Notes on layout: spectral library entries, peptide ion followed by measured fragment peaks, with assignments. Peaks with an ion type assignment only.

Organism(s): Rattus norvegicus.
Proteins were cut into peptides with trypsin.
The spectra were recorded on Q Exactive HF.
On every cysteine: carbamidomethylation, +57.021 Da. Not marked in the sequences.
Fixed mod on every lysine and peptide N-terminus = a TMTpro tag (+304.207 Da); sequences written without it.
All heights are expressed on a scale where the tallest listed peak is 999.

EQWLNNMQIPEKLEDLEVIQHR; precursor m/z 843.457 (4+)
110.071 [13] [imm. H]; 159.092 [82] [imm. W]; 175.119 [42] [y1]; 228.134 [15] [internal-LN]; 229.093 [29] [internal-NN]; 260.106 [17] [internal-MQ]
305.215 [20] [tag ion]; 312.178 [15] [y2]; 360.134 [19] [internal-NNM]; 374.149 [13] [internal-NMQ]; 434.257 [40] [b1]; 440.237 [25] [y3]
553.321 [28] [y4]; 562.316 [153] [b2]; 652.389 [40] [y5]; 659.406 [50] [internal-PEK]; 720.401 [43] [a3]; 748.395 [272] [b3]
772.489 [29] [internal-IPEK]; 781.432 [36] [y6]; 833.486 [16] [y11-H2O++]; 861.479 [185] [b4]; 894.516 [88] [y7]; 901.533 [18] [internal-PEKLE]
975.522 [86] [b5]; 1009.544 [54] [y8]; 1061.570 [12] [a6]; 1072.538 [45] [b6-NH3]; 1089.565 [173] [b6]; 1138.586 [47] [y9]
1203.578 [31] [b7-NH3]; 1220.606 [136] [b7]; 1251.671 [36] [y10]; 1331.638 [53] [b8-NH3]; 1348.665 [38] [b8]; 1444.724 [10] [b9-NH3]
1461.741 [15] [b9]; 1683.973 [59] [y11]; 1813.015 [34] [y12]; 1892.047 [66] [y13-H2O]; 1910.067 [999] [y13]; 2023.153 [140] [y14]
2133.187 [73] [y15-H2O]; 2151.211 [60] [y15]; 2282.250 [32] [y16]; 2396.292 [22] [y17]; 2493.313 [10] [y18-NH3]
Reliability: high

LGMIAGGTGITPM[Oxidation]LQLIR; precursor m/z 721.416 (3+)
141.066 [52] [internal-GT-H2O]; 143.118 [61] [internal-GI-CO]; 158.092 [44] [y1-NH3]; 159.077 [37] [internal-GT]; 171.113 [40] [internal-GI]; 175.119 [293] [y1]
186.087 [30] [internal-AGG]; 198.087 [99] [internal-GGT-H2O]; 215.139 [44] [internal-IT]; 216.098 [30] [internal-GGT]; 242.150 [35] [internal-LQ]; 245.095 [47] [internal-PM[Oxidation]]
272.161 [67] [internal-TGI]; 288.203 [40] [y2]; 305.215 [88] [tag ion]; 401.287 [54] [y3]; 418.299 [139] [b1]; 475.320 [222] [b2]
529.346 [77] [y4]; 578.365 [120] [a3]; 606.363 [649] [b3]; 642.430 [148] [y5]; 691.451 [95] [a4]; 719.445 [815] [b4]
725.469 [91] [y6-CH4SO]; 789.466 [60] [y6]; 790.482 [606] [b5]; 822.520 [999] [y7-CH4SO]; 847.503 [282] [b6]; 869.496 [35] [y7-NH3]
886.518 [838] [y7]; 904.525 [188] [b7]; 923.568 [479] [y8-CH4SO]; 987.565 [442] [y8]; 1005.573 [104] [b8]; 1036.653 [105] [y9-CH4SO]
1044.583 [174] [b9-H2O]; 1062.594 [273] [b9]; 1093.674 [233] [y10-CH4SO]; 1100.651 [55] [y9]; 1157.670 [131] [y10]; 1175.681 [45] [b10]
1194.722 [36] [y11-CH4SO]; 1251.742 [36] [y12-CH4SO]; 1258.716 [42] [y11]; 1276.725 [38] [b11]; 1308.765 [87] [y13-CH4SO]
Reliability: high

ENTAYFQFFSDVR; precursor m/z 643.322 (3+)
120.081 [999] [imm. F]; 136.076 [678] [imm. Y]; 175.119 [190] [y1]; 274.188 [553] [y2]; 305.215 [127] [tag ion]; 434.257 [164] [b1]
476.247 [89] [y4]; 548.301 [200] [b2]; 621.354 [93] [a3]; 623.315 [94] [y5]; 631.338 [288] [b3-H2O]; 649.348 [405] [b3]
692.391 [130] [a4]; 720.385 [852] [b4]; 770.384 [135] [y6]; 883.449 [119] [b5]
Reliability: high

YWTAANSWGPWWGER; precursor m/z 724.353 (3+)
136.076 [704] [imm. Y]; 158.092 [53] [y1-NH3]; 159.092 [888] [imm. W]; 175.119 [288] [y1]; 273.118 [37] [internal-ANS]; 305.215 [70] [tag ion]
341.161 [59] [internal-WGP]; 361.183 [147] [y3]; 468.278 [248] [b1]; 530.235 [52] [y4-NH3]; 547.263 [197] [y4]; 636.352 [61] [b2-H2O]
654.358 [228] [b2]; 733.342 [140] [y5]; 737.394 [346] [b3-H2O]; 755.405 [368] [b3]; 798.447 [41] [a4]; 808.430 [199] [b4-H2O]
813.367 [41] [y6-NH3]; 826.442 [367] [b4]; 830.394 [570] [y6]; 870.391 [76] [y7-NH3]; 887.415 [999] [y7]; 897.479 [278] [b5]
1011.522 [113] [b6]; 1073.496 [330] [y8]; 1080.544 [106] [b7-H2O]; 1098.555 [139] [b7]; 1160.528 [176] [y9]; 1257.544 [43] [y10-NH3]
1274.569 [156] [y10]; 1345.608 [47] [y11]
Reliability: high

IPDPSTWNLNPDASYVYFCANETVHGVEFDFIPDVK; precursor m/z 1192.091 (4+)
120.081 [35] [imm. F]; 136.076 [27] [imm. Y]; 159.092 [156] [imm. W]; 185.092 [23] [internal-PS]; 213.087 [92] [internal-PD]; 228.134 [25] [internal-NL]
284.124 [58] [internal-PDA]; 288.135 [15] [internal-TW]; 301.130 [40] [internal-WN]; 305.215 [40] [tag ion]; 342.178 [16] [internal-NLN]; 371.157 [24] [internal-PDAS]
390.304 [45] [a1]; 398.167 [15] [internal-NPDA]; 402.177 [15] [internal-TWN]; 418.299 [322] [b1]; 451.320 [176] [y1]; 534.220 [27] [internal-PDASY]
550.389 [178] [y2]; 586.262 [14] [internal-PSTWN]; 630.379 [358] [b3]; 633.287 [30] [internal-PDASYV]; 665.416 [66] [y3]; 699.343 [31] [internal-PSTWNL]
744.457 [20] [y4-H2O]; 762.469 [999] [y4]; 796.453 [35] [b5-H2O]; 814.462 [82] [b5]; 875.552 [58] [y5]; 897.500 [160] [b6-H2O]
915.511 [208] [b6]; 1022.621 [54] [y6]; 1073.596 [16] [a7]; 1083.580 [98] [b7-H2O]; 1101.592 [58] [b7]; 1137.653 [18] [y7]
1215.633 [114] [b8]; 1284.719 [29] [y8]; 1310.699 [20] [b9-H2O]; 1328.718 [258] [b9]; 1413.761 [55] [y9]; 1425.736 [39] [b10-NH3]
1442.760 [233] [b10]; 1569.850 [27] [y11]; 1637.815 [36] [b12-NH3]; 1706.908 [61] [y12]; 2381.180 [45] [y18]; 2528.249 [74] [y19]
2691.310 [103] [y20]; 2790.379 [76] [y21]; 2953.442 [42] [y22]; 3040.474 [35] [y23]; 3111.520 [20] [y24]; 3305.572 [14] [y26-H2O]
3323.589 [121] [y26]; 3437.646 [18] [y27]
Reliability: high

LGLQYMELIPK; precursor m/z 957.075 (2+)
136.076 [61] [imm. Y]; 183.149 [60] [internal-IP-CO]; 211.144 [36] [internal-IP]; 243.134 [21] [internal-EL]; 305.215 [149] [tag ion]; 390.304 [75] [a1]
418.299 [212] [b1]; 451.320 [519] [y1]; 475.320 [84] [b2]; 548.373 [999] [y2]; 560.409 [42] [a3]; 588.404 [145] [b3]
661.457 [100] [y3]; 688.467 [26] [a4]; 716.463 [247] [b4]; 774.540 [35] [y4]; 851.532 [39] [a5]; 879.525 [217] [b5]
903.585 [34] [y5]; 1010.567 [139] [b6]; 1034.629 [31] [y6]; 1111.615 [38] [a7]; 1139.609 [396] [b7]; 1197.688 [44] [y7]
1224.697 [39] [a8]; 1252.694 [491] [b8]; 1337.784 [45] [a9]; 1365.778 [362] [b9]
Reliability: high